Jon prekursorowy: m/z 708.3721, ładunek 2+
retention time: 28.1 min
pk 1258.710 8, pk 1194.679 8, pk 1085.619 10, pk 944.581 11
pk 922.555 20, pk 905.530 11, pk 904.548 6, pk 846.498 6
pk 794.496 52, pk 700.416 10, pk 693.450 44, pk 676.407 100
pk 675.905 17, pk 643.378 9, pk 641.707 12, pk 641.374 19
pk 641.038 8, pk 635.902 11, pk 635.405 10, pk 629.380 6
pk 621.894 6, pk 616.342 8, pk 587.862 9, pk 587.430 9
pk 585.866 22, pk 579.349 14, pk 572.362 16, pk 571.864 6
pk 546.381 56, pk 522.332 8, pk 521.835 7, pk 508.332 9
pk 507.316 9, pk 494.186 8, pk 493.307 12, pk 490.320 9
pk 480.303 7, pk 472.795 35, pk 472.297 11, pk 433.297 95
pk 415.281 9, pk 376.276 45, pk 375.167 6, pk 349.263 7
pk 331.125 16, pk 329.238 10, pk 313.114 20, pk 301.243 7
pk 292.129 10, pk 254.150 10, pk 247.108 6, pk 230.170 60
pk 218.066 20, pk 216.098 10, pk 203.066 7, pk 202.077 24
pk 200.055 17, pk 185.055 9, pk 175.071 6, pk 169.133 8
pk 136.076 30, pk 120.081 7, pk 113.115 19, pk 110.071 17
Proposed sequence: DSQYQTFIGK[TMT6plex]
Match probability: 0.99
Molecular formula: C61[13C]4H99N14[15N]O20
Mass error: +0.1 ppm
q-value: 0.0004
Precursor neutral mass: 1414.730 Da
Annotated peaks: 120.081 is immonium F | 136.076 is immonium Y | 175.071 is a2 | 185.055 is b2-H2O | 203.066 is b2 | 230.170 is intact tag | 313.114 is b3-H2O | 331.125 is b3 | 376.276 is y1 | 433.297 is y2 | 494.186 is b4 | 546.381 is y3 | 693.450 is y4 | 794.496 is y5 | 904.548 is y6-H2O | 905.530 is y6-NH3 | 922.555 is y6 | 1085.619 is y7

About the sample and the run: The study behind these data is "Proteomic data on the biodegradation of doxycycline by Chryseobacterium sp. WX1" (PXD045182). Source organism: Chryseobacterium sp. P567. The sample: strain: WX1; material: cells; time: 24 h; medium: doxycycline degradation medium. The proteins had been digested by trypsin. The measurements used Orbitrap Exploris 480 as the mass spectrometer and HCD for fragmentation.